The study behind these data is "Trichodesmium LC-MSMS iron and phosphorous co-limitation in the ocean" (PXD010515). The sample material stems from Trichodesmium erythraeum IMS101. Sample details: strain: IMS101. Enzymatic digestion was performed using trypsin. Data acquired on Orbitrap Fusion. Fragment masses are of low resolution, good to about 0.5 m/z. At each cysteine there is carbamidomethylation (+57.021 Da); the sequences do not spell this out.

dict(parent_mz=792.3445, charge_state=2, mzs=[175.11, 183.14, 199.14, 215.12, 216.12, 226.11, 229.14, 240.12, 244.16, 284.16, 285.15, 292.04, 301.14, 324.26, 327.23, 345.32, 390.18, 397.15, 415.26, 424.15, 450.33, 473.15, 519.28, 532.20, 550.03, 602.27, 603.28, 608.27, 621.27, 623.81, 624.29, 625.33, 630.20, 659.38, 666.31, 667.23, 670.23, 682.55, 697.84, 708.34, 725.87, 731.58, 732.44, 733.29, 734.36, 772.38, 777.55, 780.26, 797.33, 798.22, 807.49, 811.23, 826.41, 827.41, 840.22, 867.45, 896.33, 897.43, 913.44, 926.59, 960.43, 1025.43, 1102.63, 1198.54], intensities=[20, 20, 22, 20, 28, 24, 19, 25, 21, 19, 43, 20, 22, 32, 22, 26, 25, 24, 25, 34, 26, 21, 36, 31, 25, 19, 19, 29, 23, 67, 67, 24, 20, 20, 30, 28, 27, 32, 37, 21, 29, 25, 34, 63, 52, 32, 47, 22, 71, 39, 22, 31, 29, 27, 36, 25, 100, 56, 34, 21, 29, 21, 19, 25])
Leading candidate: (-17.03)-QVLGNEYMM(+15.99)ESQR (confidence 85%) or none of these (confidence 15%)
PTMs: cyclisation to pyroglutamate on the N-terminus and oxidation on M9 | Chemical formula: C65H102N18O24S2 | Precursor mass error: -0.7 ppm | Source protein: Phycobilisome linker polypeptide (Tery_0985, Q117F9)
Annotated peaks: [(175.11, "y1+"), (390.18, "y3+"), (519.28, "y4+"), (666.31, "y5+"), (797.33, "y6+"), (960.43, "y7+"), (602.27, "y9++"), (324.26, "b3+"), (624.29, "b6+"), (285.15, "y2-H2O+"), (183.14, "a2+"), (625.33, "b6+ iso1"), (798.22, "y6+ iso1")]